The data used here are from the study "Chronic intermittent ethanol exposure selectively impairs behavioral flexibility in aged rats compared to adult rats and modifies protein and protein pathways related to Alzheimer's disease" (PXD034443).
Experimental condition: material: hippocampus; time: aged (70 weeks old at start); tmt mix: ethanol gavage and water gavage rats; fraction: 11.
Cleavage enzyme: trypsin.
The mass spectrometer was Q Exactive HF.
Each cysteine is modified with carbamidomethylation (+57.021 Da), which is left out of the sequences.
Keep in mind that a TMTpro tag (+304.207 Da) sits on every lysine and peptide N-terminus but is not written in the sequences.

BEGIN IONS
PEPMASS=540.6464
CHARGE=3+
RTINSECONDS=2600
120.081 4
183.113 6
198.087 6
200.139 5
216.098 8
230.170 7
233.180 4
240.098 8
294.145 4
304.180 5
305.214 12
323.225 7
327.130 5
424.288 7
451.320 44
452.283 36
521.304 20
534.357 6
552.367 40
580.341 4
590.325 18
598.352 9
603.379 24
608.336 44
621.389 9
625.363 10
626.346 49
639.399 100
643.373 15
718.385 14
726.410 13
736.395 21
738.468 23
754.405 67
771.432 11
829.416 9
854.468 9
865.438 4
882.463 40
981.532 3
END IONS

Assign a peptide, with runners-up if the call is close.
* FSSQQVSTK (confidence 99%)

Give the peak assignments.
120.081,imm(F)
198.087,internal SQ-18
216.098,internal SQ
305.214,cleaved tag
424.288,a1
451.320,y1
452.283,b1
521.304,b2-18
534.357,y2-18
552.367,y2
598.352,a3
608.336,b3-18
621.389,y3-18
626.346,b3
639.399,y3
726.410,a4
736.395,b4-18
738.468,y4
754.405,b4
854.468,a5
865.438,b5-17
882.463,b5
981.532,b6

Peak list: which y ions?
y1, y2, y3 and y4.